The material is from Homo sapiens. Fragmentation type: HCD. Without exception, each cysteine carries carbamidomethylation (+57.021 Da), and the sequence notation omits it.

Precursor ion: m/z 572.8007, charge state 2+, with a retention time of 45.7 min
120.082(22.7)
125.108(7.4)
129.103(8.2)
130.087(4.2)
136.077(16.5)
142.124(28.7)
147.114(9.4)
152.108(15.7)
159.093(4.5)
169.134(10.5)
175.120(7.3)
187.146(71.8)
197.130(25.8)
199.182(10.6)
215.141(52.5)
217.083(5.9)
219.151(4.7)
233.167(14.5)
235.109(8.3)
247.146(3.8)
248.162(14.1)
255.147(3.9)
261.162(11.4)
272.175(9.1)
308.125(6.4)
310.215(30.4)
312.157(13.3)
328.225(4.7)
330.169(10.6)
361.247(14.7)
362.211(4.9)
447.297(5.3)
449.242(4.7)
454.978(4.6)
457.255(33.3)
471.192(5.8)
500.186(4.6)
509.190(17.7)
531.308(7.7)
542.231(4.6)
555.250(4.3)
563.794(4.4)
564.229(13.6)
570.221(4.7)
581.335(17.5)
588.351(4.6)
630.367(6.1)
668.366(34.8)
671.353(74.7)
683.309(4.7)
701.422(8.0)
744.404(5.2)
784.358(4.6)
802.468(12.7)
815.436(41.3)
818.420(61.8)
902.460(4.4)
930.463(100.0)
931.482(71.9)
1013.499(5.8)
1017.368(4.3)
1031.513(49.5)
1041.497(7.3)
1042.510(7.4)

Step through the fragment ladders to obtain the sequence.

Precursor record: m/z 572.8007 | charge 2+ | neutral mass 1143.587 Da.

y-ion ladder, read starting at the C-terminus, from H2O plus a proton (19.018):
y1 147.114: +128.096 = K
y2 248.162: +101.048 = T
y3 361.247: +113.085 = L/I
y5 581.335: +220.088 = a gap, perhaps G + Y
y6 668.366: +87.031 = S
y7 815.436: +147.070 = F
y8 930.463: +115.027 = D
y9 1031.513: +101.050 = T
Gap from the last y ion to MH+: 113.08 = L/I

b series (read from the N-terminus; start 1.007, a proton):
b2 215.141: +214.134 = a gap, perhaps L/I + T
b3 330.169: +115.028 = D
b? 784.358: +454.189 = an open gap
Going from the last b ion to the whole peptide (MH+ minus water): 342.23 = an open gap

Reading, N- to C-terminus: LTDFS(220.088 Da)LTK (unresolved stretches are given as masses). I and L are not distinguished.

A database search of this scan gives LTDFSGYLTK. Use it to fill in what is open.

220.088 Da is GY, whose residues add up to 220.085.
The peptide's calculated mass is 1143.581 Da.

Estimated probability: 0.99
Identified fragments: 930.46 y(8) | 187.15 a(2) | 215.14 b(2) | 1031.51 y(9) | 815.44 y(7) | 668.37 y(6) | 197.13 b(2)-H2O | 120.08 F immonium | 581.34 y(5) | 136.08 Y immonium | 361.25 y(3) | 248.16 y(2) | 312.16 b(3)-H2O | 330.17 b(3) | 147.11 y(1) | 235.11 FS internal | 129.10 y(1)-H2O | 308.13 SGY internal | 217.08 TD internal | 1013.50 y(9)-H2O | 784.36 b(7) | 563.79 precursor-H2O^2 | 130.09 y(1)-NH3